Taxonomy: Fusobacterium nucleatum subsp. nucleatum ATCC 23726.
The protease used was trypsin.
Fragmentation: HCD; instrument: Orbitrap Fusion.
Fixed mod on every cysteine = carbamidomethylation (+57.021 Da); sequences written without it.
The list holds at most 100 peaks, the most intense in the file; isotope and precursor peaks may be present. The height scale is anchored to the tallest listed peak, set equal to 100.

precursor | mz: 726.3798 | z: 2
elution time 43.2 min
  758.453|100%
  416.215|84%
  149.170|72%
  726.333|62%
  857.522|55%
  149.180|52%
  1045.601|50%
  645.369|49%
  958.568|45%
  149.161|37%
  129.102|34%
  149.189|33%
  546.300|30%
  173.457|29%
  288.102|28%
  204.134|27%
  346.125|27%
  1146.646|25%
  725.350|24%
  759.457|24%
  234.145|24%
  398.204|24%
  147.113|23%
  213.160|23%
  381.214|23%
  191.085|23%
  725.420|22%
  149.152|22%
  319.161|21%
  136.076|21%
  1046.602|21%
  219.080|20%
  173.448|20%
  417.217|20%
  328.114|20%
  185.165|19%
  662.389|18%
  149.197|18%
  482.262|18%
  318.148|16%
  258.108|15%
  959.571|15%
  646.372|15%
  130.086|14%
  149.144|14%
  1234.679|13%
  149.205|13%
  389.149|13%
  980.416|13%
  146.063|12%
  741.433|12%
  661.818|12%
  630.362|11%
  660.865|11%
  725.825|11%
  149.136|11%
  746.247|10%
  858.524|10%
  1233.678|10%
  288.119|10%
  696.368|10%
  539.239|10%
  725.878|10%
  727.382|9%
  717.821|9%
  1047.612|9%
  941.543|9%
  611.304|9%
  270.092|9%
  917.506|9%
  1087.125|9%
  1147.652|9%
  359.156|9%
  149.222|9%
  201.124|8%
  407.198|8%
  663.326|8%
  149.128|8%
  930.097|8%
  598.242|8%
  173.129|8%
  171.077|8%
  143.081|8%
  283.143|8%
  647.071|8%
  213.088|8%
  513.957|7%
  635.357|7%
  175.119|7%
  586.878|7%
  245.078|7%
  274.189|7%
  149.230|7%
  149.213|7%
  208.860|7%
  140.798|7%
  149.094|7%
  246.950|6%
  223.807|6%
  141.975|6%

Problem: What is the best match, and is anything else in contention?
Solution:
1) MSSTSTVIVNREK, confident, 99%

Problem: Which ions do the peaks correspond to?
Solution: y1-H2O 129.102, y1-NH3 130.086, y1 147.113, a2 191.085, b2 219.080, b3-H2O 288.102, b4-H2O 389.149, y4 546.300, y5 645.369, y5 isotope 646.372, y12²⁺ 660.865, y6-NH3 741.433, y6 758.453, y6 isotope 759.457, y7 857.522, y7 isotope 858.524, y8-NH3 941.543, y8 958.568, y8 isotope 959.571, y9 1045.601, y9 isotope 1046.602, y9 2nd isotope 1047.612, y10 1146.646, y10 isotope 1147.652, y11 1233.678, y11 isotope 1234.679

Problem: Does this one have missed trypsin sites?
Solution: The number of missed sites is 1: after R11.

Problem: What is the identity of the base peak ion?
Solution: The ion y6 accounts for m/z 758.453: the last 6 residues (IVNREK), charge 1+.

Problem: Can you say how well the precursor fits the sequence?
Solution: theoretical_mz=726.3798; error=0.0 ppm.

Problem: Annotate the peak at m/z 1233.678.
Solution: The peak at m/z 1233.678 is y11: the last 11 residues (STSTVIVNREK), charge 1+.